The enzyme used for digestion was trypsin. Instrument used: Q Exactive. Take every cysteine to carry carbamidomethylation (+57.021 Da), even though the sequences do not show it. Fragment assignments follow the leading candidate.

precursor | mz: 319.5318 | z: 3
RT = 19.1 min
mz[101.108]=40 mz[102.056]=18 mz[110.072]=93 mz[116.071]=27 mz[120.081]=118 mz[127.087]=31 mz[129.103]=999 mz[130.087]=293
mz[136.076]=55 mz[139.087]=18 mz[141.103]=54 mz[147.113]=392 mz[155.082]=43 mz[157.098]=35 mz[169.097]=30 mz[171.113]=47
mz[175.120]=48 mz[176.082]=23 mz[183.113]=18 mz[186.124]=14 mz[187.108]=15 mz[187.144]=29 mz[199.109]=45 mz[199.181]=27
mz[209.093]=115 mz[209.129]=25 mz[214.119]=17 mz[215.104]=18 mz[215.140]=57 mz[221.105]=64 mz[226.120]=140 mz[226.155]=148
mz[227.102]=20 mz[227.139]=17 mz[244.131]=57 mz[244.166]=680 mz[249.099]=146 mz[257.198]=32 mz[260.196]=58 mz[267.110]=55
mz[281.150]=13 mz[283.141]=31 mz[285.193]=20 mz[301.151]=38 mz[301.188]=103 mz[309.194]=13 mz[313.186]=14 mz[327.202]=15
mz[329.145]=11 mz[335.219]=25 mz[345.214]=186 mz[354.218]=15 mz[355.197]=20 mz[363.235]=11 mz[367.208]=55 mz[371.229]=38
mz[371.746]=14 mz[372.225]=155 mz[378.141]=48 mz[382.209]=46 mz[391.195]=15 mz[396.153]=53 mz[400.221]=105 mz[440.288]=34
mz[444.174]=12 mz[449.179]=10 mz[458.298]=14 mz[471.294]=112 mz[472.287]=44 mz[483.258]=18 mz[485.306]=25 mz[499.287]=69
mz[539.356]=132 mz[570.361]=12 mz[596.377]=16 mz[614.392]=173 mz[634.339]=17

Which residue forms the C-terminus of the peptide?
Lysine, symbol K.

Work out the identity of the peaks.
m/z 147.11: y1 +K
m/z 244.17: y2 +P
m/z 345.21: y3 +T
m/z 458.30: y4 +I
m/z 614.39: y6 +GV
m/z 371.75: y7++ +K
m/z 215.10: b2 +VD
m/z 400.22: b4 +KG
m/z 499.29: b5 +V
m/z 129.10: y1-H2O
m/z 130.09: y1-NH3
m/z 226.16: y2-H2O
m/z 227.14: y2-NH3
m/z 327.20: y3-H2O
m/z 440.29: y4-H2O
m/z 539.36: y5-H2O
m/z 596.38: y6-H2O
m/z 363.24: y7-NH3++
m/z 382.21: b4-H2O
m/z 187.11: a2
m/z 372.23: a4
m/z 471.29: a5
m/z 285.19: internal KGV
m/z 301.15: internal DKG
m/z 371.23: internal GVIT
m/z 101.11: K immonium

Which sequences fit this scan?
VDKGVITPK
Certainty: 0.99